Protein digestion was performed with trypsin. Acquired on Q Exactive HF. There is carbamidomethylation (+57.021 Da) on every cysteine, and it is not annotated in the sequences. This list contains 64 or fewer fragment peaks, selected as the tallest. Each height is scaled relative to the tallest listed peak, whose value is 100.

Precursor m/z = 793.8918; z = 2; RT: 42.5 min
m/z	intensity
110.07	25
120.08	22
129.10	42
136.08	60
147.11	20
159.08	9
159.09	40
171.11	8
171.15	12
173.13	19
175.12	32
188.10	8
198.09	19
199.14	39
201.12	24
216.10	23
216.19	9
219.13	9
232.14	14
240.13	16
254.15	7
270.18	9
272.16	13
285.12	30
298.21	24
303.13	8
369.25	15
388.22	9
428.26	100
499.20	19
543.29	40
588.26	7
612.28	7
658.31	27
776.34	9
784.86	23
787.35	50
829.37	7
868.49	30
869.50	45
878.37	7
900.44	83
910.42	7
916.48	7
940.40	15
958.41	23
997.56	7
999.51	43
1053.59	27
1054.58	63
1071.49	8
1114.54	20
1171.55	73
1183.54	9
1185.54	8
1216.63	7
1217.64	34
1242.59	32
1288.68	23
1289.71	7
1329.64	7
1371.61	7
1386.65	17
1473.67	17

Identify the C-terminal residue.
Residue: arginine (R).

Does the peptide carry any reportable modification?
Nope.

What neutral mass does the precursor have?
1585.769 Da; that is (m/z − 1.00728) times 2.

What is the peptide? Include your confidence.
ISGSAGDVLEDDPVGR
Estimated confidence: fairly confident, 90%

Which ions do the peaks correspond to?
159.08  int SA
173.13  a2
175.12  y1
198.09  int GSA-H2O
201.12  b2
216.10  int GSA
232.14  y2
240.13  b3-H2O
254.15  int PVG
303.13  int SGSA
428.26  y4
543.29  y5
588.26  b7
658.31  y6
787.35  y7
900.44  y8
999.51  y9
1114.54  y10
1171.55  y11
1242.59  y12
1329.64  y13
1386.65  y14
1473.67  y15

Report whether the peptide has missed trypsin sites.
Count: 0.